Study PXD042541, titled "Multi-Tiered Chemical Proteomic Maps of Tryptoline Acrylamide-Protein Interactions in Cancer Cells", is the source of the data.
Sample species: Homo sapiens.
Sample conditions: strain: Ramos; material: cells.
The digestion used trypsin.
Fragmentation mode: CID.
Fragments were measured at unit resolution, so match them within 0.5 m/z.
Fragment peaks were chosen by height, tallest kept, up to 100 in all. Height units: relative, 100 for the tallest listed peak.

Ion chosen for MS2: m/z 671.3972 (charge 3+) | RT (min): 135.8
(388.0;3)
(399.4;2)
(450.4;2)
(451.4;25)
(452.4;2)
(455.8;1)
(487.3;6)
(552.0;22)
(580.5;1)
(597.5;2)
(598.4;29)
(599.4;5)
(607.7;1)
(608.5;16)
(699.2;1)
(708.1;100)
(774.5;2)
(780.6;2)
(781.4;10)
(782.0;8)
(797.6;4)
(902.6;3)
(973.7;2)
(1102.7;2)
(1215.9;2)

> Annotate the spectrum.
451.4 is y1 | 598.4 is y2 | 797.6 is y4 | 774.5 is b4 | 388.0 is b4++ | 902.6 is b5 | 973.7 is b6 | 487.3 is b6++ | 1102.7 is b7 | 552.0 is b7++ | 608.5 is b8++ | 708.1 is b10++ | 781.4 is b11++ | 452.4 is y1 isotope

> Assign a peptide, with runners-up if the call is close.
(tmtpro)-INELQAELQAFK(tmtpro) (very strong, 99%)

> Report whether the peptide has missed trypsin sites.
None present.

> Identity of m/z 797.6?
At m/z 797.6 the ion is y4, which denotes the last 4 residues (QAFK), charge 1+.